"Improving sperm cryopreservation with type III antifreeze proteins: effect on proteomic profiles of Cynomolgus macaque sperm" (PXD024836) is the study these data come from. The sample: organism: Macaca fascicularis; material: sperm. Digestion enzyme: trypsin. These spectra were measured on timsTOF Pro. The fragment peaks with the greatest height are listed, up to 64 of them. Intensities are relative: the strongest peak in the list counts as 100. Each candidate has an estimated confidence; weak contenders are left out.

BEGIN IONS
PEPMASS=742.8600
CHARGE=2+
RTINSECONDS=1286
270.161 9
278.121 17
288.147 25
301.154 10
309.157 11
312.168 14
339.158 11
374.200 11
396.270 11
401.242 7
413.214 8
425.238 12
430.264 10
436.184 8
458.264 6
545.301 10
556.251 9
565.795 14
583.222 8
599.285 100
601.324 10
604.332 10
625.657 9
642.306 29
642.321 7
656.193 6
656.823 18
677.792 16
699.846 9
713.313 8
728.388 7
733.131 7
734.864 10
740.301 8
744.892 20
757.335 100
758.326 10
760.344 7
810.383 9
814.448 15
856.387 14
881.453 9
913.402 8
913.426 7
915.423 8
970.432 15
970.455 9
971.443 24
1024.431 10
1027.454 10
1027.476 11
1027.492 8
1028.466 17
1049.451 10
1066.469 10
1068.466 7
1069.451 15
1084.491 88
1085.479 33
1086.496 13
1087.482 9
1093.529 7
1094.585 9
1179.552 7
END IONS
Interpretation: SSLLGGGGVDGC[Carbamidomethyl]IHR - 99%
Formula: C60H101N21O21S
Calculated monoisotopic mass: 1483.7202 Da
Precursor mass error: -9.9 ppm
Share of listed intensity explained: 39%
Backbone bonds with an ion: 7 of 14
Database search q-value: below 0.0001
Cleavage: one end was not made by the enzyme
Fragment annotation: 642.321 [y5], 757.335 [y6], 913.426 [y8], 970.455 [y9], 1027.476 [y10], 1084.491 [y11], 599.285 [y12^2+], 401.242 [b4], 458.264 [b5], 728.388 [b9], 740.301 [y6-NH3], 1066.469 [y11-H2O], 1179.552 [y12-H2O], 430.264 [a5]